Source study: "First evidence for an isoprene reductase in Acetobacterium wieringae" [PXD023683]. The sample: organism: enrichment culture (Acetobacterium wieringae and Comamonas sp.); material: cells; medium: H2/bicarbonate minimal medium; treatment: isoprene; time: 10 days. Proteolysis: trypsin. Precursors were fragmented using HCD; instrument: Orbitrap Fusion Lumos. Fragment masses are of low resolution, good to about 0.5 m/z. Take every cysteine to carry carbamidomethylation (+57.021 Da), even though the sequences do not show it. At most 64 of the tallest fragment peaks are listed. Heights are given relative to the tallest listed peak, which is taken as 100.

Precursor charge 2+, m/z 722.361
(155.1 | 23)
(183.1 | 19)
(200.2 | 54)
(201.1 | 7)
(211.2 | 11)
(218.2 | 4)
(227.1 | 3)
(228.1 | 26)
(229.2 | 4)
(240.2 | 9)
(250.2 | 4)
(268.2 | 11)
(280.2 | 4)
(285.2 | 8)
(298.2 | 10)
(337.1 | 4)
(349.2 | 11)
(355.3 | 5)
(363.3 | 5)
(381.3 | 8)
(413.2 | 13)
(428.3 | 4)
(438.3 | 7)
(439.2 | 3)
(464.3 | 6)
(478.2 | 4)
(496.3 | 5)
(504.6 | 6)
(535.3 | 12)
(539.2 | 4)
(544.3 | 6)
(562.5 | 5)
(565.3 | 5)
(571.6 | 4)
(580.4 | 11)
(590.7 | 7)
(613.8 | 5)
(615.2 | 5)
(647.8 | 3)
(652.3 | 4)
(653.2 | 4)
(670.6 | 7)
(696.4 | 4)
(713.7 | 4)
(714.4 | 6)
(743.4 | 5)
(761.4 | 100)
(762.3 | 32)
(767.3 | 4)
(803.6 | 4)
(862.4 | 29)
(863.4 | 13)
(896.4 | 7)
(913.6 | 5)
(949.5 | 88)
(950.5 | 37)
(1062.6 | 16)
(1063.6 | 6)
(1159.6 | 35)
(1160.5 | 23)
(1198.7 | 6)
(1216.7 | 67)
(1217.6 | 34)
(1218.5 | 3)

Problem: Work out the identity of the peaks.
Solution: y2+ (218.2) | y3+ (349.2) | y4+ (464.3) | y5+ (535.3) | y7+ (761.4) | y7++ (381.3) | y8+ (862.4) | y9+ (949.5) | y10+ (1062.6) | y11+ (1159.6) | y11++ (580.4) | y12+ (1216.7) | b2+ (228.1) | b3+ (285.2) | y7-H2O+ (743.4) | b2-NH3+ (211.2) | b3-NH3+ (268.2) | b5-NH3+ (478.2) | b6-NH3+ (565.3) | a2+ (200.2) | y7+ 13C (762.3) | y8+ 13C (863.4) | y9+ 13C (950.5) | y10+ 13C (1063.6) | y11+ 13C (1160.5) | y12+ 13C (1217.6)

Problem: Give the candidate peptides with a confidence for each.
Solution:
  NIGPISTPEADMAK (very high, 99%)